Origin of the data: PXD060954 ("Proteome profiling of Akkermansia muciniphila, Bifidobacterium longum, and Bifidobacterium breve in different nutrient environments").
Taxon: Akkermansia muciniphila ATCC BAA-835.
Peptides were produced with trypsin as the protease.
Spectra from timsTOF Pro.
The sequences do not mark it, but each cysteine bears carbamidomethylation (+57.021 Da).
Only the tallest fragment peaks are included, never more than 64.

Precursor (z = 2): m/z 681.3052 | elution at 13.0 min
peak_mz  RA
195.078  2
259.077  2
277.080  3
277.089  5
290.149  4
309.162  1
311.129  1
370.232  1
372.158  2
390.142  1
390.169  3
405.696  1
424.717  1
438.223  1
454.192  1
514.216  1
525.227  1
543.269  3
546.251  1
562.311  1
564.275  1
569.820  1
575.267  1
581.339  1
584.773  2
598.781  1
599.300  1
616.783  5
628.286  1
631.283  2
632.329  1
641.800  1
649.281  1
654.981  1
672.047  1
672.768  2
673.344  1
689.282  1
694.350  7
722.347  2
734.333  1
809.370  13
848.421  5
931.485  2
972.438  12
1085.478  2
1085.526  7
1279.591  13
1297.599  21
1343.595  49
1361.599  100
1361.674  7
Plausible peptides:
1) EM(+15.99)LYDEFKDR - 99%
Elemental formula: C59H88N14O21S
Calculated monoisotopic mass: 1360.5969 Da
Mass error: -0.8 ppm
Explained intensity: 54%
Bonds covered: 6 of 9
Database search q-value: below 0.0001
From protein: Transcription termination/antitermination protein NusA (nusA, B2UQQ4)
Neutral mass: 1360.596 Da
Order not shown by the fragments: E6-K8, D9-R10
Annotation:
b2-H2O	259.077
b2	277.089
y2	290.149
b3-H2O	372.158
b3	390.169
y8^2	543.269
y9^2	616.783
y5	694.350
y6	809.370
y7	972.438
y8	1085.526
p	1361.599